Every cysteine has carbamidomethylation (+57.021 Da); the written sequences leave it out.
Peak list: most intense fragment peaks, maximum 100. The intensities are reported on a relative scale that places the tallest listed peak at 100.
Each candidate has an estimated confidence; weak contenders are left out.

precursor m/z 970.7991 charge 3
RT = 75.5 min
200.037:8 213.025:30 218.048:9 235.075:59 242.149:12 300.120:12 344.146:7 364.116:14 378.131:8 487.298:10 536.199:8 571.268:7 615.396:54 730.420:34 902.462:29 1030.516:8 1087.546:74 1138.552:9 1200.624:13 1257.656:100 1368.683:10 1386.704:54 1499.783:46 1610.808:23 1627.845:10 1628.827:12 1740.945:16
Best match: SM(ox)ETGLTGFDDIQLEGIGQGDDKNVVR
P(correct): 0.99
PTMs: oxidation on M2; Mass error: +1.4 ppm; Share of listed intensity explained: 90%; Cleavages seen: 15 of 26; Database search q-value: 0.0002; Neutral mass: 2909.375 Da; Order taken from the database: S1-M2, T4-L6, T7-D11, G20-D21, N24-R27
Marked peaks:
b2: 235.075
int. IQ: 242.149
b3-CH4SO: 300.120
int. DDI: 344.146
b3: 364.116
int. M(ox)ET: 378.131
y4: 487.298
b6-CH4SO: 571.268
y5: 615.396
y6: 730.420
y8: 902.462
y9: 1030.516
y10: 1087.546
y21^2: 1138.552
y11: 1200.624
y12: 1257.656
y13-H2O: 1368.683
y13: 1386.704
y14: 1499.783
y15-NH3: 1610.808
y15: 1627.845
y16: 1740.945

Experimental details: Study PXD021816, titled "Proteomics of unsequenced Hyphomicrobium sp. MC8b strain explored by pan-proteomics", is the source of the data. organism=Hyphomicrobium sp. MC8b. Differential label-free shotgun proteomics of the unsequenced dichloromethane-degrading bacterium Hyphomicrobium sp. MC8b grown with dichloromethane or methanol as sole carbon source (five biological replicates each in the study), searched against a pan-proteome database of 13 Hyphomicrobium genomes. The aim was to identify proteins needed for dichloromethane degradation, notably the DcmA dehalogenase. Sample conditions: strain: MC8b; material: cells; medium: mineral minimal medium; time: exponential phase; genome: PRJEB40967. The protease here was trypsin. Instrument used: Q Exactive HF.